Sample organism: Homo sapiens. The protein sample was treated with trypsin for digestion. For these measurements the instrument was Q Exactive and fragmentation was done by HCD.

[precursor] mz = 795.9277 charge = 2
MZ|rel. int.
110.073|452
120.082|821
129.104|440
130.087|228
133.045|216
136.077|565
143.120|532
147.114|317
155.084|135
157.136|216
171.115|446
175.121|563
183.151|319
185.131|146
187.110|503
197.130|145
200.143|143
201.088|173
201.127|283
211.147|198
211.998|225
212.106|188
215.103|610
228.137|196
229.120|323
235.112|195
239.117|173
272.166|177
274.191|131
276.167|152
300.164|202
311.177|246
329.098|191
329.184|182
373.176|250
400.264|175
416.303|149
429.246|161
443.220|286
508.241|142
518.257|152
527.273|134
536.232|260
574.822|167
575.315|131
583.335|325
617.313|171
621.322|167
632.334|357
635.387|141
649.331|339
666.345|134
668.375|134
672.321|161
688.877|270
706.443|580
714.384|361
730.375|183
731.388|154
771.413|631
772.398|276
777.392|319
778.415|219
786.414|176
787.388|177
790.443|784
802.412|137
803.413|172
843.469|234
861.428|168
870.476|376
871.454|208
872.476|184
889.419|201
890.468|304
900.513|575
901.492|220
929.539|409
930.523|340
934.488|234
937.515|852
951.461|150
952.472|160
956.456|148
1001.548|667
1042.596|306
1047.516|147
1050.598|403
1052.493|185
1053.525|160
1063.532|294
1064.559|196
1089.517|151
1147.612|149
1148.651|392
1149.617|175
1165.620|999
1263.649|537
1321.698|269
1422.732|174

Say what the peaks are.
imm F: 120.082
y9: 1001.548
b2: 215.103
y6: 706.443
y8: 900.513
imm Y: 136.077
y1: 175.121
y11: 1263.649
a2: 187.110
imm H: 110.073
y10: 1148.651
y11 2+: 632.334
b4: 443.220
y12 2+: 688.877
y7: 843.469
y10 2+: 574.822
b9: 956.456
y5: 635.387

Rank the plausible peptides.
DVIDFTGHALALYR
Probability correct: 99%

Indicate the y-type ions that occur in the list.
y1, y5, y6, y7, y8, y9, y10, y11 and y12.

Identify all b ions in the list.
b2, b4 and b9.